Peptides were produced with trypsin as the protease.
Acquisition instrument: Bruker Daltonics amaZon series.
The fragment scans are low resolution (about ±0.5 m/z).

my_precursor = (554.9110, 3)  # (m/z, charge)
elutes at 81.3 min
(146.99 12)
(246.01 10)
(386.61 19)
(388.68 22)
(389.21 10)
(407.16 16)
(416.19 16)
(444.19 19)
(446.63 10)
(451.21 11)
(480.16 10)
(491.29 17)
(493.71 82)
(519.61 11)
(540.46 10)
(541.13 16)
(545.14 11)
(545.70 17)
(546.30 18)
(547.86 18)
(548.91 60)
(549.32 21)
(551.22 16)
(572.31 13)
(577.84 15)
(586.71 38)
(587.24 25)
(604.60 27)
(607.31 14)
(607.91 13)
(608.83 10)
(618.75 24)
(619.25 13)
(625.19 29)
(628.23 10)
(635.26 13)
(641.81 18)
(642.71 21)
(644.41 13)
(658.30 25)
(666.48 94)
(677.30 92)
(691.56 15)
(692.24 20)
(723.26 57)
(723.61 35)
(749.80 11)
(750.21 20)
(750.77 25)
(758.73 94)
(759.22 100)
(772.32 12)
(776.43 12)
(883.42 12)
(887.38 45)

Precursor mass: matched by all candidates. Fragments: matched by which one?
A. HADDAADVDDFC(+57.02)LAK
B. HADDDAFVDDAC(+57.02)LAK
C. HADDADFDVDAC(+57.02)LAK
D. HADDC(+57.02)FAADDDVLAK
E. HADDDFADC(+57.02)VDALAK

C - HADDADFDVDAC(+57.02)LAK. How many b and y ions match? 7 for A, 15 for B, 19 for C, 7 for D and 11 for E.

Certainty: near certain
Peaks accounted for:
| m/z | ion |
|---|---|
| 146.99 | y1+ +K |
| 491.29 | y4+ +C(+57.02)LA |
| 677.30 | y6+ +DA |
| 776.43 | y7+ +V |
| 388.68 | y7++ |
| 519.61 | y9++ +FD |
| 625.19 | b6+ |
| 772.32 | b7+ +F |
| 386.61 | b7++ |
| 887.38 | b8+ +D |
| 444.19 | b8++ |
| 493.71 | b9++ +V |
| 551.22 | b10++ +D |
| 586.71 | b11++ +A |
| 666.48 | b12++ +C(+57.02) |
| 723.26 | b13++ +L |
| 759.22 | b14++ +A |
| 548.91 | p-H2O+++ |